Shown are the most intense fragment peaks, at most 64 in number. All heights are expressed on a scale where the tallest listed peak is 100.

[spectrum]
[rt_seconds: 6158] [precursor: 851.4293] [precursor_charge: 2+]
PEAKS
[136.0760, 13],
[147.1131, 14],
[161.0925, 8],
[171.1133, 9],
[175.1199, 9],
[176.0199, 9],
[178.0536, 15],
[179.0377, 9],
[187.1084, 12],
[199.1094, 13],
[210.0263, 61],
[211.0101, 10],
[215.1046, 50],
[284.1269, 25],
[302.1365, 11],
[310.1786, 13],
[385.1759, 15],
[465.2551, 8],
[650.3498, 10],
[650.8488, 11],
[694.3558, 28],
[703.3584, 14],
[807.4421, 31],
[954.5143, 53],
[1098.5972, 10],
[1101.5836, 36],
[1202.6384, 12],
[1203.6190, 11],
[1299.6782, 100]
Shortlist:
- VDSTPTFFINGNVYK (prob. 99%)
Calculated mass: 1700.8410 Da
Precursor error: +1.8 ppm
Intensity explained: 73%
Cleavages seen: 10 of 14
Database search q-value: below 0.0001
Precursor neutral mass: 1700.844 Da
Residues whose order the peaks leave open: V1-D2, N10-V13
Assignments: 136.08 imm(Y), 147.11 y1, 171.11 int TP-28, 187.11 a2, 199.11 int TP, 215.10 b2, 284.13 b3-18, 302.14 b3, 310.18 y2, 385.18 b4-18, 650.35 y11^2, 650.85 y11^2+i, 694.36 y6, 807.44 y7, 954.51 y8, 1101.58 y9, 1202.64 y10, 1299.68 y11

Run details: Digestion enzyme: trypsin. What were the spectra measured on? Q Exactive.